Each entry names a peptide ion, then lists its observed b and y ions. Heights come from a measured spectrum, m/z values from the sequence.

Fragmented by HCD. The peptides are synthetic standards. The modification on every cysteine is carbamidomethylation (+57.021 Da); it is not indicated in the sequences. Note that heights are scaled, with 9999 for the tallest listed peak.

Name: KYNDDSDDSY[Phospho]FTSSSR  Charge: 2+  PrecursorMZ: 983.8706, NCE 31
1675.576/2738 (y14)
1561.533/1309 (y13)
1446.506/5357 (y12)
1331.479/7860 (y11)
1283.410/1072 (b10)
1244.447/4761 (y10)
1129.420/8575 (y9)
1014.393/9999 (y8)
953.348/3572 (b8)
927.361/1309 (y7)
838.321/3691 (b7)
684.331/4287 (y6)
636.262/5595 (b5)
537.263/6069 (y5)
521.235/7145 (b4)
436.215/4168 (y4)
406.208/1309 (b3)
349.183/1667 (y3)
292.166/2738 (b2)
262.151/1072 (y2)
175.119/1190 (y1)

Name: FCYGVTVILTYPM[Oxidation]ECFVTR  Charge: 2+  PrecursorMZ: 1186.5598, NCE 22
1745.860/2099 (y14)
1644.812/800 (y13)
1545.744/5497 (y12)
1432.660/5497 (y11)
1319.576/5497 (y10)
1218.528/4899 (y9)
1154.591/2300 (b10)
1055.465/9999 (y8)
1053.544/1800 (b9)
940.460/2099 (b8)
827.376/1899 (b7)
728.307/700 (b6)
627.260/800 (b5)
175.119/400 (y1)

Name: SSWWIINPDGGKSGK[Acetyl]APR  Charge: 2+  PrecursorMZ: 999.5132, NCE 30
1655.818/400 (b15)
1637.876/200 (y15)
1451.797/1200 (y14)
1338.712/4399 (y13)
1225.628/5698 (y12)
1111.585/9999 (y11)
1014.533/900 (y10)
912.481/200 (y16++)
899.506/3501 (y9)
842.484/200 (y8)
828.412/500 (b15++)
819.442/600 (y15++)
773.398/600 (b6)
726.402/400 (y14++)
669.860/400 (y13++)
660.314/2700 (b5)
613.318/800 (y12++)
556.296/1100 (y11++)
547.230/4299 (b4)
361.151/3701 (b3)
343.209/900 (y3)
272.172/1999 (y2)
175.119/200 (y1)

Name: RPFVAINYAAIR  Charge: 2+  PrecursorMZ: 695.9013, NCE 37
1234.694/7499 (y11)
1216.684/900 (b11)
1137.641/2600 (y10)
1103.600/3501 (b10)
1032.562/1500 (b9)
990.573/3000 (y9)
961.525/1700 (b8)
891.505/3701 (y8)
820.468/1600 (y7)
798.462/5600 (b7)
707.383/1500 (y6)
684.419/1800 (b6)
617.851/400 (y11++)
593.341/1000 (y5)
571.335/1500 (b5)
552.303/200 (b10++)
516.785/600 (b9++)
500.298/600 (b4)
481.266/1400 (b8++)
430.277/800 (y4)
401.230/400 (b3)
399.735/1600 (b7++)
359.240/500 (y3)
342.713/300 (b6++)
288.203/900 (y2)
254.161/300 (b2)
175.119/9999 (y1)

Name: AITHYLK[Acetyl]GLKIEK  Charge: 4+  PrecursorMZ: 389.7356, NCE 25
857.545/400 (y7)
687.440/800 (y6)
686.403/800 (y11++)
635.880/1300 (y10++)
567.350/3100 (y9++)
517.334/300 (y4)
495.633/2300 (y12+++)
485.818/700 (y8++)
457.938/9999 (y11+++)
429.276/600 (y7++)
424.255/2700 (y10+++)
389.239/700 (y3)
378.569/100 (y9+++)
344.224/200 (y6++)
276.155/200 (y2)
185.128/500 (b2)
147.113/600 (y1)

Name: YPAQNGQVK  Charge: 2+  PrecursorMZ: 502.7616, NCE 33
858.410/100 (b8)
841.453/2900 (y8)
759.342/400 (b7)
744.400/7201 (y7)
673.363/2800 (y6)
545.304/1999 (y5)
431.261/800 (y4)
421.230/9999 (y8++)
337.185/100 (y6++)
332.160/300 (b3)
261.123/1200 (b2)
246.181/700 (y2)
147.113/1700 (y1)

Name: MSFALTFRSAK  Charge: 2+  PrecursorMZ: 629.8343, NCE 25
1127.621/1700 (y10)
1112.556/2800 (b10)
1040.589/2700 (y9)
954.487/700 (b8)
893.520/5898 (y8)
822.483/7597 (y7)
709.399/9999 (y6)
651.317/400 (b6)
608.352/3999 (y5)
564.314/6000 (y10++)
550.269/900 (b5)
521.263/300 (b9++)
520.798/9501 (y9++)
461.283/700 (y4)
447.264/1300 (y8++)
437.185/3601 (b4)
366.148/2900 (b3)
305.182/800 (y3)
219.080/1999 (b2)
218.150/400 (y2)
147.113/2300 (y1)

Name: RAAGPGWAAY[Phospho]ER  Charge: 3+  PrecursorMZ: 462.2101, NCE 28
932.366/600 (y7)
875.345/400 (y6)
767.395/900 (b8)
696.358/3999 (b7)
689.265/8398 (y5)
618.228/9999 (y4)
547.191/3999 (y3)
510.278/9301 (b6)
384.201/500 (b8++)
356.204/2500 (b4)
348.682/1300 (b7++)
345.136/1500 (y5++)
309.618/800 (y4++)
304.162/700 (y2)
299.183/300 (b3)
227.132/200 (b5++)
175.119/900 (y1)

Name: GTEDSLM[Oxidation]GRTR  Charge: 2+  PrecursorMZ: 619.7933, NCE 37
836.441/500 (y7)
603.262/1000 (b6)
490.178/1000 (b5)
489.289/3999 (y4)
476.237/1999 (y8++)
418.724/9999 (y7++)
403.146/2500 (b4)
288.119/500 (b3)
276.167/5000 (y2)
175.119/8998 (y1)
159.076/6498 (b2)

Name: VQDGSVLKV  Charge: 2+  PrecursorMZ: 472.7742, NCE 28
845.473/2300 (y8)
827.462/500 (b8)
717.414/9999 (y7)
602.387/1999 (y6)
586.283/300 (b6)
545.366/300 (y5)
487.215/200 (b5)
458.334/500 (y4)
423.240/1300 (y8++)
414.235/2099 (b8++)
359.265/1500 (y3)
343.161/700 (b3)
246.181/2800 (y2)
228.134/3999 (b2)
118.086/400 (y1)

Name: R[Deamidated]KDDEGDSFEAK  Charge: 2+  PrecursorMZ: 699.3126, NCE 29
1240.533/700 (y11)
1112.438/4699 (y10)
997.411/1400 (y9)
882.384/1200 (y8)
753.341/1400 (y7)
620.770/9999 (y11++)
581.293/1200 (y5)
499.209/700 (y9++)
494.261/300 (y4)
347.193/500 (y3)
286.187/100 (b2)
218.150/2300 (y2)
147.113/900 (y1)

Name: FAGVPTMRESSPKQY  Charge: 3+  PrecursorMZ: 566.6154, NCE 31
1323.636/600 (y11)
1226.583/200 (y10)
1125.536/100 (y9)
775.885/1400 (y14++)
740.367/3100 (y13++)
711.856/300 (y12++)
662.322/9999 (y11++)
622.320/200 (y5)
613.795/300 (y10++)
563.271/2099 (y9++)
535.287/1300 (y4)
438.235/300 (y3)
375.203/800 (b4)
310.140/1899 (y2)
276.134/7001 (b3)
219.113/5297 (b2)
182.081/600 (y1)

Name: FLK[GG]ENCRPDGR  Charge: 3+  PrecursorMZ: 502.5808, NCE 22
679.833/1600 (y10++)
637.801/1400 (b9++)
632.340/200 (b4)
623.291/9999 (y9++)
531.761/100 (b7++)
502.222/3200 (y8++)
444.220/200 (y4)
437.701/600 (y7++)
261.160/1100 (b2)
232.140/1100 (y2)